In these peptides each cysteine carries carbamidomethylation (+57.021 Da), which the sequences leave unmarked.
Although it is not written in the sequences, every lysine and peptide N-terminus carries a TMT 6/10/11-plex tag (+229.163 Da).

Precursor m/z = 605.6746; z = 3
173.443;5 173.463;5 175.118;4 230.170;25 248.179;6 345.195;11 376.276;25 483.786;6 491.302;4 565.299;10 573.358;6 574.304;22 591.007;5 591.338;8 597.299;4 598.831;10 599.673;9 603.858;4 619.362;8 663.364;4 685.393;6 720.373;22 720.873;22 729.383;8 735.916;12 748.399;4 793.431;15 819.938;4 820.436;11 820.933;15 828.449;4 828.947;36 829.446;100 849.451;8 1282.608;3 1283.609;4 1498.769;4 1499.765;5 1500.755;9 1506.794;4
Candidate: DTYKTEQDK (secure)
Modifications: only the fixed ones
Molecular formula: C71[13C]12H134N15[15N]3O26
Calculated monoisotopic mass: 1814.0030 Da
Cleavages seen: 8 of 8
Precursor neutral mass: 1814.002 Da
Stretches of unproven order: none
Assigned peaks: tag ion (230.17), y1 (376.28), b8(2+)+i (720.87), b8(2+) (720.37), y8(2+) (735.92), b1 (345.20), b6(2+) (598.83), precursor-H2O(3+) (599.67), y5 (849.45), y3 (619.36), y7(2+) (685.39), b4(2+) (483.79), y6(2+) (603.86), y4 (748.40), y2 (491.30)

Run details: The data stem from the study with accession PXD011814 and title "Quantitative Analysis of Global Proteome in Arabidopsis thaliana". The sample was sourced from Arabidopsis thaliana. Quantitative proteomics of Arabidopsis thaliana seedlings comparing the gr1 mutant with wild type. Samples were TMT 6-plex labelled, pooled and fractionated by high pH reverse-phase HPLC, so each run is one fraction of the mixed sample. Protease: trypsin. MS2 spectra: HCD, acquired on Q Exactive.